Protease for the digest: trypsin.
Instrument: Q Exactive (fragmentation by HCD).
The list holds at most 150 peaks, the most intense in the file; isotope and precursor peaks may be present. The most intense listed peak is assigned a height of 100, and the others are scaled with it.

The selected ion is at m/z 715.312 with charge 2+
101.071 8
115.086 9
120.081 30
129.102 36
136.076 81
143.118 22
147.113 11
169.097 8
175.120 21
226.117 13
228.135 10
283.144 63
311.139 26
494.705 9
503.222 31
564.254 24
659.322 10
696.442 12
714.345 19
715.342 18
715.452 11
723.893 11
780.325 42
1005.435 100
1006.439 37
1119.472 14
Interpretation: YFNPQSEAAC[Carbamidomethyl]SR
ID confidence: 0.90
Modified residues: carbamidomethylation on C10
Formula: C60H88N18O21S
Matched intensity: 74%
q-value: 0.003
Order taken from the database: Y1-F2, P4-Q5, S6-E7, A8-S11
Fragment annotation:
101.07: Q immonium
120.08: F immonium
136.08: Y immonium
175.12: y1
226.12: int PQ
283.14: a2
311.14: b2
494.71: y9-NH3++
503.22: y9++
564.25: y5
780.33: y7
1005.44: y9
1006.44: y9 isotope
1119.47: y10